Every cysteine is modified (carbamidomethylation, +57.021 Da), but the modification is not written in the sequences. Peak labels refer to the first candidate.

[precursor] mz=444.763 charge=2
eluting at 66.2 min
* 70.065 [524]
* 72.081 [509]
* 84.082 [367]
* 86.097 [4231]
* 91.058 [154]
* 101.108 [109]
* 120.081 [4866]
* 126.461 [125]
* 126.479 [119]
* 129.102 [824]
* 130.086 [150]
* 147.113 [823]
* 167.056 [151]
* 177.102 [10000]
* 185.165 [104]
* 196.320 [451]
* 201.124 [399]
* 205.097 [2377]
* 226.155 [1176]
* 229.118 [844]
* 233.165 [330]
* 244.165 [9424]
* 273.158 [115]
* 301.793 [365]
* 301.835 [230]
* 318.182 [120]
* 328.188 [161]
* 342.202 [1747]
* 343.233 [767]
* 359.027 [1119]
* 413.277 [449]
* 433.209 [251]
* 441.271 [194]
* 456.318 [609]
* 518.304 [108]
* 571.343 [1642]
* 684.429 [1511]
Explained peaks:
147.113 → y(1)+
244.165 → y(2)+
343.233 → y(3)+
456.318 → y(4)+
571.343 → y(5)+
684.429 → y(6)+
205.097 → b(2)+
318.182 → b(3)+
433.209 → b(4)+
129.102 → y(1)-H2O+
130.086 → y(1)-NH3+
226.155 → y(2)-H2O+
177.102 → a(2)+
201.124 → int. LD-CO
229.118 → int. LD
328.188 → int. DLV
342.202 → int. LDL
441.271 → int. LDLV
70.065 → P immonium
72.081 → V immonium
84.082 → K-NH3 immonium
86.097 → L/I immonium
101.108 → K immonium
120.081 → F immonium
Proposed sequence: GFLDLVPK - very strong
Mods: none
Molecular formula: C43H69N9O11
Share of listed intensity explained: 92%
Protein: FAD-binding domain-containing protein (SMACR_05688, A0A8S8ZU16)
Order not shown by the fragments: G1-F2

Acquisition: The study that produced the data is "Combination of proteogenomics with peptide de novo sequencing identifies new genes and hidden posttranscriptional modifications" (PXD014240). The sample material stems from Sordaria macrospora. Recorded for this sample: strain: R19027 (wild type); genotype: wild type; genome: PRJNA391581; material: mycelium; time: 7 days; medium: BMM liquid medium; method: trypsin digestion, pH 8. Proteins were proteolysed with trypsin.